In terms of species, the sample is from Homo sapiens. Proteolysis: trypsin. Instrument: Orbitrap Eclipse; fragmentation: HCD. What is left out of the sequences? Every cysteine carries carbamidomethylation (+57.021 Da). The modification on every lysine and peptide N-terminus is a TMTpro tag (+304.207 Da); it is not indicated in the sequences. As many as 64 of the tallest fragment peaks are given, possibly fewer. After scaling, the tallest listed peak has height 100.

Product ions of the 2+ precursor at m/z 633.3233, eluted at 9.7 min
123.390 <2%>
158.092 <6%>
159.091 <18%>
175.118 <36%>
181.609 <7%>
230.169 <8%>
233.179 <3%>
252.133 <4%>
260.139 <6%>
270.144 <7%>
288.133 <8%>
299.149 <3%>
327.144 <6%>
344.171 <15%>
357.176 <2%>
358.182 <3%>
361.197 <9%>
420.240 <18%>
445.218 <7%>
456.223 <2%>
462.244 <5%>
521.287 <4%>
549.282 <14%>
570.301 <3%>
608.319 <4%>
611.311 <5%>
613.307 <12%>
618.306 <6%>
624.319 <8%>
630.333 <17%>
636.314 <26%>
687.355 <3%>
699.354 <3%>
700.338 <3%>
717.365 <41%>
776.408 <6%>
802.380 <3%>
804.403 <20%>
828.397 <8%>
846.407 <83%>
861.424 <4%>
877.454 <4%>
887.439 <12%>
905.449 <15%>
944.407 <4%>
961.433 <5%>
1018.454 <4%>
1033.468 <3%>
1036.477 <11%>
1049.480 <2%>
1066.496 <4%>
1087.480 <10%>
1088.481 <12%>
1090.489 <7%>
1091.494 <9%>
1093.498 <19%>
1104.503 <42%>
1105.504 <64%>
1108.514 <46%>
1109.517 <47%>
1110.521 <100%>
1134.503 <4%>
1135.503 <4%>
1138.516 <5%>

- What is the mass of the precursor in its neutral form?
  In daltons, 1264.632, from (m/z − 1.00728) × 2.

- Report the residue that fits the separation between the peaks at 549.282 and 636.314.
  It works out to 87.032, which fits serine (S) (residue mass 87.032).

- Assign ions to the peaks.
  y1: 175.118
y2: 361.197
y3: 462.244
y5: 630.333
y6: 717.365
y7: 846.407
b1: 420.240
b2: 549.282
b3: 636.314
b5: 804.403
b6: 905.449
y1-NH3: 158.092
y2-NH3: 344.171
y3-NH3: 445.218
y5-NH3: 613.307
y6-H2O: 699.354
y6-NH3: 700.338
y7-H2O: 828.397
b3-H2O: 618.306
b6-H2O: 887.439
a2: 521.287
a3: 608.319
a5: 776.408
a6: 877.454
parent-H2O++: 624.319
int. PAT-H2O: 252.133
int. TW-CO: 260.139
int. PAT: 270.144
int. TW: 288.133
int. SPAT: 357.176
int. PATW: 456.223
imm(W): 159.091

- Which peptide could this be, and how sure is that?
  DESPATWR (prob. 0.99)

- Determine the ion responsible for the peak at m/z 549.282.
  The peak at m/z 549.282 comes from b2, that is, the first 2 residues (DE), charge 1+.

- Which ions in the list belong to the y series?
  y1, y2, y3, y5, y6 and y7.